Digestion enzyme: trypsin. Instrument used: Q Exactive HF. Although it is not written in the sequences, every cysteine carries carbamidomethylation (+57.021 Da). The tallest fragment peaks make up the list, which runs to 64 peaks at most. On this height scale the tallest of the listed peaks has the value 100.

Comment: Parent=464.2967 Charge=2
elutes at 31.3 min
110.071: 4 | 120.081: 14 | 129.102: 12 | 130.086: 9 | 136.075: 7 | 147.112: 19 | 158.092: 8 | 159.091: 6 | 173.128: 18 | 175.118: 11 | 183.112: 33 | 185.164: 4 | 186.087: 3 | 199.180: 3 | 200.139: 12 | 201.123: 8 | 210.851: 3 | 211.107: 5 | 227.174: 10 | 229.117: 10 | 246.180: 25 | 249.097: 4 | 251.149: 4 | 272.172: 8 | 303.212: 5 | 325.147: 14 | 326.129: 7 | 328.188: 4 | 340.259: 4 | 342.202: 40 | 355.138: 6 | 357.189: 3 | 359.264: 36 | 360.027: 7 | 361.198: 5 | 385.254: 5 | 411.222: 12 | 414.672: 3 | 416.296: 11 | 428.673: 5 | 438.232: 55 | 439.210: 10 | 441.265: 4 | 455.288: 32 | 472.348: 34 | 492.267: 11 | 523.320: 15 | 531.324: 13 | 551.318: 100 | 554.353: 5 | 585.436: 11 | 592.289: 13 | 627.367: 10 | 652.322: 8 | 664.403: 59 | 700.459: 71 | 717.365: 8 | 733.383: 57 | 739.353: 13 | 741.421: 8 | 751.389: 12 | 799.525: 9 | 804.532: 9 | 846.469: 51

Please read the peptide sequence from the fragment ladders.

Given a precursor m/z of 464.2967 and a charge of 2+, the neutral mass equals 926.579 Da.

The y ions, taken from the C-terminus, build up from water plus a proton (19.018):
y1 147.112: +128.094 = K
y2 246.180: +99.068 = V
y3 359.264: +113.084 = L/I
y4 472.348: +113.084 = L/I
y5 585.436: +113.088 = L/I
y6 700.459: +115.023 = D
y7 799.525: +99.066 = V
Going from the last y ion to the whole peptide (MH+): 128.06 = Q

Calculated mass 926.580 Da; matched peptide QVDLILVK. The ladders do not distinguish L from I.

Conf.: 99%
What each peak is:
551.318	b_5-H2O
700.459	y_6
664.403	b_6-H2O
438.232	b_4-H2O
342.202	int(DLI)
359.264	y_3
472.348	y_4
455.288	parent-H2O^2
246.180	y_2
147.112	y_1
325.147	b_3-H2O
200.139	a_2
129.102	y_1-H2O
585.436	y_5
227.174	int(LI)
229.117	int(DL)
799.525	y_7
130.086	y_1-NH3
201.123	int(DL-CO)
211.107	b_2-NH3
340.259	int(LIL)
328.188	int(VDL)
199.180	int(LI-CO)